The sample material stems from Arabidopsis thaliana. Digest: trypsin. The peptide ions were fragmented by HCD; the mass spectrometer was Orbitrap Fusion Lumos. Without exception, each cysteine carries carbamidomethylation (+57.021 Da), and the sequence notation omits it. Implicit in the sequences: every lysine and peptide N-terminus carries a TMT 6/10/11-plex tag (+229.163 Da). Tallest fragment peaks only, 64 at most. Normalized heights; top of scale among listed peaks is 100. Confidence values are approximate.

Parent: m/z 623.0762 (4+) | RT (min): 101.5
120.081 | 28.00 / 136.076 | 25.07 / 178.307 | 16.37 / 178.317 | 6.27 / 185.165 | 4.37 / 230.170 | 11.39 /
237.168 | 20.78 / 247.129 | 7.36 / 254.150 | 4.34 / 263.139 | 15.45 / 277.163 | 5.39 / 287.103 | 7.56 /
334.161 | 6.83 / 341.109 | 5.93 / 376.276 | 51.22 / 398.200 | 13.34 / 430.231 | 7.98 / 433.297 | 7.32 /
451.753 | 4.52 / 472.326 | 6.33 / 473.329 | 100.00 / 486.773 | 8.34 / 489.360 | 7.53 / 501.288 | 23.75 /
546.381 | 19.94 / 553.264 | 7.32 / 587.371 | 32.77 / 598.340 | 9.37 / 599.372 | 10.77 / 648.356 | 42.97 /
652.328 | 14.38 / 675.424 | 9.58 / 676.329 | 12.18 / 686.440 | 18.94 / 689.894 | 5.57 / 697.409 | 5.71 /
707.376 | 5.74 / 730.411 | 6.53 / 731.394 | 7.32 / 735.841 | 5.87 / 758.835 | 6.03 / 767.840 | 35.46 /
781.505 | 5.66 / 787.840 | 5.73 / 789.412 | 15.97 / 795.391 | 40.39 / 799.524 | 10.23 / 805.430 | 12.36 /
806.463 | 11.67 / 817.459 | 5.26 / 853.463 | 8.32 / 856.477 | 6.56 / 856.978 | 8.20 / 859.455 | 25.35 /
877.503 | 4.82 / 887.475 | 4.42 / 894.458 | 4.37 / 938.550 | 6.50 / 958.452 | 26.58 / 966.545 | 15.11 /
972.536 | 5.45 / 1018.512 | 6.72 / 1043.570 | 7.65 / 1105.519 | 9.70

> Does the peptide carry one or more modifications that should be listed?
Yes, the peptide is modified: oxidation on M5.

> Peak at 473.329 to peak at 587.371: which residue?
The residue matching the gap of 114.042 is asparagine (N), residue mass 114.043.

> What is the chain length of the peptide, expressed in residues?
Residues: 18.

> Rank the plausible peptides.
DGVFM[+15.9949]YFEDNAGVIVNPK (confidence 99%)

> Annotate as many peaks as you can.
120.081 is imm(F), 136.076 is imm(Y), 230.170 is tag ion, 237.168 is y2^2, 376.276 is y1, 473.329 is y2, 501.288 is b3, 587.371 is y3, 648.356 is b4, 686.440 is y4, 731.394 is b5-64, 795.391 is b5, 799.524 is y5, 894.458 is b6-64, 958.452 is b6, 1105.519 is b7

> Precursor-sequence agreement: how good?
We calculate m/z 623.0751, so the error is +1.7 ppm.

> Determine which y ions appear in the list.
y1, y2, y3, y4 and y5.

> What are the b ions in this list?
b3, b4, b5, b6 and b7.

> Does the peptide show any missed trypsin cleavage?
Zero missed sites.